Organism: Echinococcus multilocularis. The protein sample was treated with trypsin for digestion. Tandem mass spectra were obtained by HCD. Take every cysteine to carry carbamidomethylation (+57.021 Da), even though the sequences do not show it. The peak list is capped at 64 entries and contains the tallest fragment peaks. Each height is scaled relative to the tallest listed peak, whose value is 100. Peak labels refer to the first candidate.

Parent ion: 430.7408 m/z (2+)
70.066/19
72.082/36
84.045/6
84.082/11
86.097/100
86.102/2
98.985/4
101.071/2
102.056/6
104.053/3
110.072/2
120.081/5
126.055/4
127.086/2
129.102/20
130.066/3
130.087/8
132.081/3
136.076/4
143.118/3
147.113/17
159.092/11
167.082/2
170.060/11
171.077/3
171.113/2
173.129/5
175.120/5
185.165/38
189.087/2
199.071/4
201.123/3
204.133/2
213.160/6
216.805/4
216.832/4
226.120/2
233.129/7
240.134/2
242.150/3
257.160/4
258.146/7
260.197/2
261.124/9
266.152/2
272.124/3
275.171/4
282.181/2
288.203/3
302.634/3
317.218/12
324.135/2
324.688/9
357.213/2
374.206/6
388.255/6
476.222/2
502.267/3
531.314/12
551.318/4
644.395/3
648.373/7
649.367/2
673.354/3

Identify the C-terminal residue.
The residue is lysine (K).

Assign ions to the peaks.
[(147.113, "y1"), (260.197, "y2"), (317.218, "y3"), (531.314, "y5"), (644.395, "y6"), (129.102, "y1-H2O"), (130.087, "y1-NH3"), (357.213, "y7-H2O++"), (199.071, "b2-H2O"), (102.056, "a1"), (189.087, "a2"), (143.118, "int GL-CO"), (171.113, "int GL"), (173.129, "int SL-CO"), (185.165, "int LV-CO"), (201.123, "int SL"), (213.160, "int LV"), (272.124, "int VDG"), (72.082, "imm(V)"), (84.045, "imm(E-H2O)"), (84.082, "imm(K-NH3)"), (86.097, "imm(L/I)")]

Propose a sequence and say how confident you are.
ESLVDGLK [0.98]

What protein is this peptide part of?
Adenosylhomocysteinase (EmuJ_000076900, A0A087VXV3), residues 195 to 202.

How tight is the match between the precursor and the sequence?
Calculated m/z 430.7398 implies an error of +2.3 ppm.

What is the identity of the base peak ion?
Ion imm(L/I) is the peak at m/z 86.097: the immonium ion of leucine or isoleucine.

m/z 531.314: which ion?
The peak at m/z 531.314 is the ion y5, which here means the last 5 residues (VDGLK), charge 1+.